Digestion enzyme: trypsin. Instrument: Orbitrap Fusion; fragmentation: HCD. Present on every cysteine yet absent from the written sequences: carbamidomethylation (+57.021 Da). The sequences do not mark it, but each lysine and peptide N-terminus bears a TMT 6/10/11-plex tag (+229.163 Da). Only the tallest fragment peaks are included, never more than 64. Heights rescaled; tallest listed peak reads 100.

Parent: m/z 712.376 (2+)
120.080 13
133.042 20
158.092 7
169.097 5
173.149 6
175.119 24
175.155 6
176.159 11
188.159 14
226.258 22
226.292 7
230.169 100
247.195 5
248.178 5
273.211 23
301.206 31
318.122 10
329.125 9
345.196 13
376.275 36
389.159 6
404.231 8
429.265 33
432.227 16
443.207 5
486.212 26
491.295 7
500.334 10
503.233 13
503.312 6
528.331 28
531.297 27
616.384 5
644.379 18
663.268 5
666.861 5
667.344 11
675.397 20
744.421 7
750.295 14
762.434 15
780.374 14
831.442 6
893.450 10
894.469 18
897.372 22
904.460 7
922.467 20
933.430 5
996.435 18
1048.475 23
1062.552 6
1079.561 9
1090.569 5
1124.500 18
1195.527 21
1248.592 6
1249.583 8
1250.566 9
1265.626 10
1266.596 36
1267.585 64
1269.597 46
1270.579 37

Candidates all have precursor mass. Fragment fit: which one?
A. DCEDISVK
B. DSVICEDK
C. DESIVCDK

DSVICEDK, choice B. Count the b and y ions that match: 4 for A, 10 for B and 5 for C.

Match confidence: 99%
Assignments:
- Imm-C(cam), 133.04
- cleaved tag, 230.17
- b(1), 345.20
- y(1), 376.28
- a(2), 404.23
- b(2), 432.23
- y(2), 491.30
- b(3), 531.30
- a(4), 616.38
- b(4), 644.38
- y(4), 780.37
- y(5), 893.45
- b(7), 1048.48
- y(7), 1079.56